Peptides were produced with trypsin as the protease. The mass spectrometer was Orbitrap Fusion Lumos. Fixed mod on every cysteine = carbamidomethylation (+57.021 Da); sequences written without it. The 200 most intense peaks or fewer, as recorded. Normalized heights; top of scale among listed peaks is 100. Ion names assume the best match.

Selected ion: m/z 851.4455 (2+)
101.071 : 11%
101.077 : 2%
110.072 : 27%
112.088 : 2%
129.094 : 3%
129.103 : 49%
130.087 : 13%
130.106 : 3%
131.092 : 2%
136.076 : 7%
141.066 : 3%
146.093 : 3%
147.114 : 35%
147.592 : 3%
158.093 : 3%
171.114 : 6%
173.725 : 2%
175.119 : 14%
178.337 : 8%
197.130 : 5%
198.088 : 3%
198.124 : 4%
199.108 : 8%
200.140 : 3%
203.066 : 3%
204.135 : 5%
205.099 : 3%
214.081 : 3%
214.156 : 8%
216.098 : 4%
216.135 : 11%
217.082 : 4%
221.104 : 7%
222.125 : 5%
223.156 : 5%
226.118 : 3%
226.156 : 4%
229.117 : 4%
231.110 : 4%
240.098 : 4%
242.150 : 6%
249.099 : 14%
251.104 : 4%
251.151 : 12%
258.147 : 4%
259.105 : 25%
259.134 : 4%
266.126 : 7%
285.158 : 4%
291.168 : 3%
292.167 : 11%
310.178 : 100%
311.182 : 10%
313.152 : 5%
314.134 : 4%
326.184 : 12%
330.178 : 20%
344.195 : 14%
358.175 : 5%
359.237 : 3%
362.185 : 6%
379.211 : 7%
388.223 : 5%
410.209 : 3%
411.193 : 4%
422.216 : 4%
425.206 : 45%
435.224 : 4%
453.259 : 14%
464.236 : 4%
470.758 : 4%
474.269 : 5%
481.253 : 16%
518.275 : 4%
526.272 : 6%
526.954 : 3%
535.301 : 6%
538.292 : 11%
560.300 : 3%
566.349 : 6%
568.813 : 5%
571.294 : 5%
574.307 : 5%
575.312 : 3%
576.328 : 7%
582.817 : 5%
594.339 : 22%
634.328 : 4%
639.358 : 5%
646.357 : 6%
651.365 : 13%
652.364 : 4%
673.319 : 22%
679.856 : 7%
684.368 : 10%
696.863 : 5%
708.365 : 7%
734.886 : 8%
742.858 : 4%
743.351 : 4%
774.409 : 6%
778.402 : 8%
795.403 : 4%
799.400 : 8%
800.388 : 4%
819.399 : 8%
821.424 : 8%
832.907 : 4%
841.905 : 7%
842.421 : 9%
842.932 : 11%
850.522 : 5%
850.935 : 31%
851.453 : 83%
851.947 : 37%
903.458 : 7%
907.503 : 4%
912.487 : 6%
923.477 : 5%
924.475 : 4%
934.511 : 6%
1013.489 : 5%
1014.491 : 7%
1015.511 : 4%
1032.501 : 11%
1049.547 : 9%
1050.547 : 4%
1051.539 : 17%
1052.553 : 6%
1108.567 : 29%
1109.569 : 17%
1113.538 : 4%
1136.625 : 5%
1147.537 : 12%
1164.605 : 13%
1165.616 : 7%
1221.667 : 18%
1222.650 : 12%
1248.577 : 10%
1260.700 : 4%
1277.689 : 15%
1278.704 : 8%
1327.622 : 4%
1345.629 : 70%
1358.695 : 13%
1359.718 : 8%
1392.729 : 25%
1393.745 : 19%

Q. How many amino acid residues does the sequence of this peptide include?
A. The peptide is 15 residues long.

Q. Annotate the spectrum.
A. y2+ at 310.18, prec++ at 851.45, y1-H2O+ at 129.10, y3+ at 425.21, prec++ isotope at 851.95, y1+ at 147.11, y10+ at 1108.57, imm H at 110.07, b13+ at 1392.73, b5+ at 594.34, y11+ at 1221.67, y10+ isotope at 1109.57, b10+ at 1051.54, b4+ at 481.25, b12+ at 1277.69, a4+ at 453.26, b3+ at 344.20, y12+ at 1358.70, b11+ at 1164.61, y1-NH3+ at 130.09, b6+ at 651.37, HL internal at 251.15, b3-H2O+ at 326.18, prec-NH3++ at 842.93, b2+ at 216.14, y4+ at 538.29, imm Q at 101.07, y2-H2O+ at 292.17, y2+ isotope at 311.18, y13-H2O++ at 734.89, b2-NH3+ at 199.11, b14++ at 778.40, QL-CO internal at 214.16, y12++ at 679.86, QH internal at 266.13, imm Y at 136.08, b11+ isotope at 1165.62, QHL internal at 379.21, b5-H2O+ at 576.33, QL internal at 242.15, LG internal at 171.11, b10++ at 526.27, HL-CO internal at 223.16, a11+ at 1136.63, b11++ at 582.82, b13++ at 696.86, b12++ at 639.36, b11-NH3++ at 574.31, b9+ at 923.48, y7+ at 907.50, SQ internal at 216.10, b2-H2O+ at 198.12, b6-NH3+ at 634.33, b9+ isotope at 924.48, b6+ isotope at 652.36, b12-NH3+ at 1260.70, b8+ at 795.40, b4-NH3+ at 464.24, SQ-H2O internal at 198.09, y1-H2O+ isotope at 130.11, y1-NH3+ isotope at 131.09

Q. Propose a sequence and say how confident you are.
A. SKQHLGGSQQLLN(+0.98)YK - firm, 99%

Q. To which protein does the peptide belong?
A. Semenogelin-2 (SEMG2, Q02383), residues 96 to 110.

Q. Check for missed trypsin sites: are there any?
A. The number of missed sites is 1: after K2.